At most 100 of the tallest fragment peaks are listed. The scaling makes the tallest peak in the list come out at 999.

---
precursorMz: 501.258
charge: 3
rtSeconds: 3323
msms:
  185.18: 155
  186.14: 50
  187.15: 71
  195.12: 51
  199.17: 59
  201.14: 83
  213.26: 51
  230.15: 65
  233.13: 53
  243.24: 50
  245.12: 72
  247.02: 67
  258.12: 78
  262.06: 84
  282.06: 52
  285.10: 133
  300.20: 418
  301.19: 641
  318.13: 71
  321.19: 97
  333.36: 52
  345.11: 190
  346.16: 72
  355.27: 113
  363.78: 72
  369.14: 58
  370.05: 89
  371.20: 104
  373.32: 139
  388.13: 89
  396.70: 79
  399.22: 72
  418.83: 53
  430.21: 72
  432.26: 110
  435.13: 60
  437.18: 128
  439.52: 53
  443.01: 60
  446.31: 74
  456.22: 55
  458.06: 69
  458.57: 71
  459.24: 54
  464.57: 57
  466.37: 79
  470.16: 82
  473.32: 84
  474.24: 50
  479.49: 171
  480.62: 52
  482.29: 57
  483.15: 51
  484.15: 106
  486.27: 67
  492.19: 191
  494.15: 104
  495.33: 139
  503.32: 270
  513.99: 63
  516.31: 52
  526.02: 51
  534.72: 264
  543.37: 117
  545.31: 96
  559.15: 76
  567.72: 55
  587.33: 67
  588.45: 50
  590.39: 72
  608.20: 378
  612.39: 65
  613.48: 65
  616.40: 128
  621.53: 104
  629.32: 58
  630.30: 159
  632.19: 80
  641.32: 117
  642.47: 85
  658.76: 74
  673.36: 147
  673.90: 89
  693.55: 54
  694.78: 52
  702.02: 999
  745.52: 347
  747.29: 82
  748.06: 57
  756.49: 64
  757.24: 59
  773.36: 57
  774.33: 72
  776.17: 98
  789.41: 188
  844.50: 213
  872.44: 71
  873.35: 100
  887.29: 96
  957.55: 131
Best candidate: VGMEQLVHNATFR
Estimated confidence: confident, 99%
Alternative assignments: none
Chemical formula: C65H104N20O19S
Calculated mass: 1500.7507 Da
Matched intensity: 27%
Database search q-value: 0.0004
Organism: Mus musculus
Precursor neutral mass: 1500.752 Da
Identified fragments:
m/z 373.32: y6²⁺
m/z 479.49: y8²⁺
m/z 494.15: y4
m/z 495.33: parent-H2O³⁺
m/z 543.37: y9²⁺
m/z 545.31: b5
m/z 608.20: y5 or y10²⁺
m/z 673.36: y11²⁺
m/z 702.02: y12²⁺
m/z 745.52: y6
m/z 844.50: y7
m/z 957.55: y8

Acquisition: Sample origin: Mus musculus. Sample conditions: material: oncogene-expressing (E1A, HRas G12V) mouse embryonic fibroblasts; genotype: control shRNA (Renilla); medium: DMEM with 10% FBS. Cleaved with trypsin. Precursors were fragmented using HCD; instrument: Orbitrap Eclipse. Low-resolution MS/MS; allow 0.5 m/z on fragment masses.